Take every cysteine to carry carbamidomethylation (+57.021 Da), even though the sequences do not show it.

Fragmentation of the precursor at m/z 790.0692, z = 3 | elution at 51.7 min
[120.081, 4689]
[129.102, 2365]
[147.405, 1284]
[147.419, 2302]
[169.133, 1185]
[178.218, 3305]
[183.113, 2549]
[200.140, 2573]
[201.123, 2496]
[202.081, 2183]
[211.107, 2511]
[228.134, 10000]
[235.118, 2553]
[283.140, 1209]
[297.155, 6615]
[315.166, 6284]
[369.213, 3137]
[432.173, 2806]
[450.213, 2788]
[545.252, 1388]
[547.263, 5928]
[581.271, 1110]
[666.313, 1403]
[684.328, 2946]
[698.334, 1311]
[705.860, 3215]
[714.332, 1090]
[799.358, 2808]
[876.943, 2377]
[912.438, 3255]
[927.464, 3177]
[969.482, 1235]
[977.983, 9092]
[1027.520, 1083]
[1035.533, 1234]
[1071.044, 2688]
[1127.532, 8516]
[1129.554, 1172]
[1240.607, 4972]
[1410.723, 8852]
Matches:
1. INSVTTDNIGLLSQLDHPHFF: very high
Formula: C107H162N28O33
Calculated mass: 2367.1859 Da
Error: -0.1 ppm
Explained intensity: 83%
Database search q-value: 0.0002
Measured neutral mass: 2367.186 Da
Ion assignments:
450.21,y3+
547.26,y4+
684.33,y5+
799.36,y6+
912.44,y7+
1127.53,y9+
1240.61,y10+
1410.72,y12+
705.86,y12++
876.94,y15++
927.46,y16++
977.98,y17++
1027.52,y18++
1071.04,y19++
228.13,b2+
315.17,b3+
969.48,y17-NH3++
211.11,b2-NH3+
297.16,b3-H2O+
714.33,b7-NH3+
200.14,a2+
183.11,int VT-H2O
201.12,int VT
202.08,int NS
235.12,int HP
432.17,int TTDN
120.08,imm. F

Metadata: Recorded with HCD fragmentation (instrument: Orbitrap Fusion ETD). Material: synthetic peptides.